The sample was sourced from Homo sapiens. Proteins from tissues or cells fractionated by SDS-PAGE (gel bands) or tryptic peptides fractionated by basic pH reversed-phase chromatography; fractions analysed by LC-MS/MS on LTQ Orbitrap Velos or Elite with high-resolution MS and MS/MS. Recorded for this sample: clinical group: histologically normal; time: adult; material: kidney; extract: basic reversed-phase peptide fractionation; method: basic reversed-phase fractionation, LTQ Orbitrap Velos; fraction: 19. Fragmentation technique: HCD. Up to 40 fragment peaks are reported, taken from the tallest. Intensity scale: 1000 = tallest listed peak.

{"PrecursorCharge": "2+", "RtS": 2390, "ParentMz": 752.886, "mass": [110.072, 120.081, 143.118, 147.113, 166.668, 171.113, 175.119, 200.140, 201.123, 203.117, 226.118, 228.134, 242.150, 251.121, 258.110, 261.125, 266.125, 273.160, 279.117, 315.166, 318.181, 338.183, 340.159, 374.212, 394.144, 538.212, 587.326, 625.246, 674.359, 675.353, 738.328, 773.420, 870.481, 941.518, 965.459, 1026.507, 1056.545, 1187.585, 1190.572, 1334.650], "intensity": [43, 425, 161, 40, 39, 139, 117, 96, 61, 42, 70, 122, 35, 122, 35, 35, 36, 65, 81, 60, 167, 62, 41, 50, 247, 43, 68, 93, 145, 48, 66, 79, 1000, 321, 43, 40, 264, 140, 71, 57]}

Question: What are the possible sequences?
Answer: AVFMDAPVSGGVGAAR
Conf.: very high, 99%

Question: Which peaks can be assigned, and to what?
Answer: y10 (870.481) | imm(F) (120.081) | y11 (941.518) | y12 (1056.545) | internal-FMD (394.144) | b3 (318.181) | a2 (143.118) | y8 (674.359) | y13 (1187.585) | b2 (171.113) | internal-FM-CO (251.121) | y1 (175.119) | internal-FM (279.117) | y9 (773.420) | y7 (587.326) | y14 (1334.650) | y4 (374.212)
Another precursor seems to contribute: NLSPQNLISC(cam)C(cam)AK, 2+, precursor 752.87. Ions: y1 (147.113) | b2 (228.134) | b3 (315.166) | y4 (538.212) | y5 (625.246) | y6 (738.328) | y8 (965.459) | y10 (1190.572)